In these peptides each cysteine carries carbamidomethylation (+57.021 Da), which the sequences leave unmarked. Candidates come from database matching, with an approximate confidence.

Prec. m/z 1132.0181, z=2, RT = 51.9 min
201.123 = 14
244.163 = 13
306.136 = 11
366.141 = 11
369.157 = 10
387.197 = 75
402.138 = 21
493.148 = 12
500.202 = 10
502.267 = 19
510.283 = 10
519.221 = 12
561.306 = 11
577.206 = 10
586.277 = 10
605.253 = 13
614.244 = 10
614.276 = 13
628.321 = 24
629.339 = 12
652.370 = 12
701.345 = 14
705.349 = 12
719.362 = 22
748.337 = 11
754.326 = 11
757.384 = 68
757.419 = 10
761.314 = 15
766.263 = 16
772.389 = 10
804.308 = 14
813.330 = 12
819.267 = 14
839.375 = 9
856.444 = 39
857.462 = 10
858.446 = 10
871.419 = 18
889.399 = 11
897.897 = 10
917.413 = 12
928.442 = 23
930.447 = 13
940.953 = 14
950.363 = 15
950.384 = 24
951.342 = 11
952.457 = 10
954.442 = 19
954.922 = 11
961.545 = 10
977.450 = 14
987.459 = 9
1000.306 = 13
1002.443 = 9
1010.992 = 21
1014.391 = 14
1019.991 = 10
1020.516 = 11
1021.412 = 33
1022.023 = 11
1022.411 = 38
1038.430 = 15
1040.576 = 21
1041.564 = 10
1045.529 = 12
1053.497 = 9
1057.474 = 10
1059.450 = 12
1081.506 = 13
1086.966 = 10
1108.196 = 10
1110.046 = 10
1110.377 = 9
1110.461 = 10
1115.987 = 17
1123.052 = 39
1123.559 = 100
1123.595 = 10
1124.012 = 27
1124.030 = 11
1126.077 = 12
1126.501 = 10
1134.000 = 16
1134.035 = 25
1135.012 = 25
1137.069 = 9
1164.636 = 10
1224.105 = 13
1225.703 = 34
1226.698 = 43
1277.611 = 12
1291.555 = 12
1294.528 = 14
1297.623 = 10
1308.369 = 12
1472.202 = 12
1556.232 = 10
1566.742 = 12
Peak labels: 387.20 is y3 +PDR, 757.38 is y6 +ELQ, 856.44 is y7 +V, 1040.58 is y9 +AL, 493.15 is b4, 1110.38 is b9, 819.27 is b7-17
Proposed peptides:
#1 ACCTTQNCNLALVELQPDR 90%
Elemental formula: C90H151N29O33S3
Monoisotopic mass: 2262.0191 Da
Error: +1.1 ppm
Share of listed intensity explained: 14%
Protein: Kunitz-type protease inhibitor 1 (SPINT1, O43278)
Residues: 90-108
Protein's organism: Homo sapiens
Measured neutral mass: 2262.022 Da

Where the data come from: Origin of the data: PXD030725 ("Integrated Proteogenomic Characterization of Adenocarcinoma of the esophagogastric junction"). Taxon: Homo sapiens. Sample conditions: material: esophagogastric junction tissue. The proteins were cleaved with trypsin. MS instrument: autoflex.